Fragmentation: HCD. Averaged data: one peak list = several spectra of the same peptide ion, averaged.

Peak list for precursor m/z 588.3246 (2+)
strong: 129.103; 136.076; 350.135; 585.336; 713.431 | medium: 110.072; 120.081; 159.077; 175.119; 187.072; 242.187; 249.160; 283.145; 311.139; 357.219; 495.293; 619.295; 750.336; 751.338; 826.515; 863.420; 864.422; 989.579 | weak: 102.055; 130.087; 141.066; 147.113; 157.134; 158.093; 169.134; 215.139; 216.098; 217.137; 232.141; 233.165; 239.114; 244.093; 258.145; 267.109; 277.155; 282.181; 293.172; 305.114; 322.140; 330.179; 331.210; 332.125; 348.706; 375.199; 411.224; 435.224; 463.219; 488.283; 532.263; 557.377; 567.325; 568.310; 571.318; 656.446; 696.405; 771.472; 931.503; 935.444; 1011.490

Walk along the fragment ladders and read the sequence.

Given a precursor m/z of 588.3246 and a charge of 2+, the neutral mass equals 1174.635 Da.

Take water plus a proton (19.018) as the start and read the y series from the C-terminus:
y1 175.119: +156.101 = R
y3 375.199: +200.080 = a mass that would fit A + E, or C + P
y4 488.283: +113.084 = L/I
y5 585.336: +97.053 = P
y6 713.431: +128.095 = K
y7 826.515: +113.084 = L/I
y8 989.579: +163.064 = Y
From the last y ion to the whole peptide (MH+): 186.06 = a mass that would fit W, or A + D, or E + G

The b series is read from the N-terminus and starts from a proton (1.007):
b? 187.072: +186.065 = a mass that would fit W, or A + D, or E + G
b? 350.135: +163.063 = Y
b? 463.219: +113.084 = L/I

Putting the steps together: [186.065 Da]YLKPL[200.080 Da]R. This is not a full sequence. Any L could be I.

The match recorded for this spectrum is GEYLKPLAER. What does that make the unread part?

Gap 186.065 -> GE (186.064)
Gap 200.080 -> AE (200.080)
The whole peptide comes to 1174.635 Da, against 1174.635 measured.

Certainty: secure, 99%
Labelled peaks:
175.119: y1
375.199: y3
488.283: y4
585.336: y5
293.172: y5²⁺
713.431: y6
357.219: y6²⁺
826.515: y7
989.579: y8
495.293: y8²⁺
187.072: b2
350.135: b3
463.219: b4
158.093: y1-NH3
567.325: y5-H2O
568.310: y5-NH3
696.405: y6-NH3
348.706: y6-NH3²⁺
332.125: b3-H2O
159.077: a2
322.140: a3
435.224: a4
242.187: internal LK
249.160: internal YL-CO
277.155: internal YL
282.181: internal PLA
411.224: internal PLAE
102.055: imm. E
136.076: imm. Y